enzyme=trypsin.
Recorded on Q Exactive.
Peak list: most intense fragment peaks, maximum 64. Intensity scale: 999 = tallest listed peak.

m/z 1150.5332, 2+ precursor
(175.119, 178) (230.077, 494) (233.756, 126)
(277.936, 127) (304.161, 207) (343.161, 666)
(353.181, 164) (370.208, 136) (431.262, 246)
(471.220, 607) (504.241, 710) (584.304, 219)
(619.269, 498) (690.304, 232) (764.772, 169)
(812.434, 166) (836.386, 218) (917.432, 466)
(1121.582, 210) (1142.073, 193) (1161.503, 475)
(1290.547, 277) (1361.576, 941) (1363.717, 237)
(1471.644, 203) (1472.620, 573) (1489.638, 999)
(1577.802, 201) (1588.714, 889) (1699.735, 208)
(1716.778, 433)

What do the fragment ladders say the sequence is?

The 2+ precursor at m/z 1150.5332 corresponds to a neutral mass of 2299.052 Da.

The y-ion series, read from the C-terminus, with a start of 19.018 (water plus a proton):
y1 175.119: +156.101 = R
y2 304.161: +129.042 = E
y4 504.241: +200.080 = possibly A + E
y5 619.269: +115.028 = D
y6 690.304: +71.035 = A
y8 917.432: +227.128 = possibly A + R, or L/I + N, or Q + V
y10 1161.503: +244.071 = possibly D + E, or M(+15.99) + P
y11 1290.547: +129.044 = E
y12 1361.576: +71.029 = A
y13 1489.638: +128.062 = Q
y14 1588.714: +99.076 = V
y15 1716.778: +128.064 = Q
The gap from the last y ion to the whole peptide (MH+) is 583.28, which corresponds to an unresolved gap

Beginning at a proton (1.007), read the b ions from the N-terminus:
b2 230.077: +229.070 = possibly D + N
b3 343.161: +113.084 = L/I
b4 471.220: +128.059 = Q
b5 584.304: +113.084 = L/I

Putting the steps together: <229.070>LQLQVQAE<244.071><227.128>AD<200.080>ER. This is not a full sequence. L stands for leucine or isoleucine, which have the same mass.

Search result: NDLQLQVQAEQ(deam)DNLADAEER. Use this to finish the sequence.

The gap of 229.070 is ND, calculated 229.070.
The gap of 244.071 is Q(deam)D, calculated 244.070.
The gap of 227.128 is NL, calculated 227.127.
The gap of 200.080 is AE, calculated 200.080.
Peptide mass: 2299.056 Da (calculated).

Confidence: 90%
Assignments:
1489.638,y13
1361.576,y12
1588.714,y14
504.241,y4
343.161,b3
471.220,b4
1472.620,y13-NH3
619.269,y5
230.077,b2
1161.503,y10
917.432,y8
1716.778,y15
1290.547,y11
690.304,y6
584.304,b5
1699.735,y15-NH3
304.161,y2
175.119,y1
370.208,internal QLQ